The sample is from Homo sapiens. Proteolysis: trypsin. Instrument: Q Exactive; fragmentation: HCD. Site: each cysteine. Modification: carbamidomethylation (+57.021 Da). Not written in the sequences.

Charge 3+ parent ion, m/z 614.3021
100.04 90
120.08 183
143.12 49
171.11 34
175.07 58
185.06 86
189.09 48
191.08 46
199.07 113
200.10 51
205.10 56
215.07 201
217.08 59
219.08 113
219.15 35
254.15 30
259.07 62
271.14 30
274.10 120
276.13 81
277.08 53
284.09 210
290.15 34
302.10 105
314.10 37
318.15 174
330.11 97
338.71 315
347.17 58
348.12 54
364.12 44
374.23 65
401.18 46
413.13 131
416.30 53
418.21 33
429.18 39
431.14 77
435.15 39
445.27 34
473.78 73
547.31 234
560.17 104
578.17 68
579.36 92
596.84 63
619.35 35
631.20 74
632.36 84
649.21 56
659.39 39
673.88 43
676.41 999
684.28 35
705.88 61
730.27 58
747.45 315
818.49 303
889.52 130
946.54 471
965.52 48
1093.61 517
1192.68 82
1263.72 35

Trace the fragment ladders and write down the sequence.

The precursor appears at m/z 614.3021 with charge 3+; its neutral mass is 1839.884 Da.

y-ion ladder, read starting at the C-terminus, from H2O plus a proton (19.018):
y? 416.30: +397.28 = a stretch that the mass alone does not identify
y? 579.36: +163.06 = Y
y? 676.41: +97.05 = P
y? 747.45: +71.04 = A
y? 818.49: +71.04 = A
y? 889.52: +71.03 = A
y? 946.54: +57.02 = G
y? 1093.61: +147.07 = F
y? 1192.68: +99.07 = V
y? 1263.72: +71.04 = A
From: last y ion; to: whole peptide (MH+); difference: 577.17 = a stretch that the mass alone does not identify

b series from the N-terminal end, starting value H+ (1.007):
b1 100.04: +99.03 = G with the terminal +42.01
b2 215.07: +115.03 = D
b3 302.10: +87.03 = S
b4 431.14: +129.04 = E
b5 578.17: +147.03 = M(+15.99)
b6 649.21: +71.04 = A

These singly charged ions give only part of the sequence: (+42.01)-GDSEM(+15.99)AVFGAAAPY<397.28>.

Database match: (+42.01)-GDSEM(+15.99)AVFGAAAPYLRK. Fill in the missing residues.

397.28 Da is LRK, whose residues add up to 397.280.
Its calculated mass is 1839.883 Da, and the precursor gives 1839.884.

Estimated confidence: 99%
Marked peaks: 100.04 -> b1 | 120.08 -> immonium F | 143.12 -> internal AV-CO | 171.11 -> internal AV | 189.09 -> internal SE-CO | 191.08 -> internal M(+15.99)A-CO | 199.07 -> internal SE-H2O | 200.10 -> internal GAA | 205.10 -> internal FG | 215.07 -> b2 | 217.08 -> internal SE | 219.08 -> internal M(+15.99)A | 259.07 -> internal EM(+15.99)-H2O | 271.14 -> internal GAAA | 274.10 -> a3 | 276.13 -> internal FGA | 277.08 -> internal EM(+15.99) | 284.09 -> b3-H2O | 302.10 -> b3 | 318.15 -> internal M(+15.99)AV | 330.11 -> internal EM(+15.99)A-H2O | 338.71 -> y5^2 | 347.17 -> internal FGAA | 348.12 -> internal EM(+15.99)A | 364.12 -> internal SEM(+15.99) | 374.23 -> y6^2 | 413.13 -> b4-H2O | 416.30 -> y3 | 431.14 -> b4 | 435.15 -> internal SEM(+15.99)A | 445.27 -> y8^2 | 473.78 -> y9^2 | 547.31 -> y10^2 | 560.17 -> b5-H2O | 578.17 -> b5 | 579.36 -> y4 | 596.84 -> y11^2 | 631.20 -> b6-H2O | 632.36 -> y12^2 | 649.21 -> b6 | 659.39 -> y5-NH3 | 673.88 -> y13-CH4SO^2 | 676.41 -> y5 | 684.28 -> b7-CH4SO | 705.88 -> y13^2 | 730.27 -> b7-H2O | 747.45 -> y6 | 818.49 -> y7 | 889.52 -> y8 | 946.54 -> y9 | 1093.61 -> y10 | 1192.68 -> y11 | 1263.72 -> y12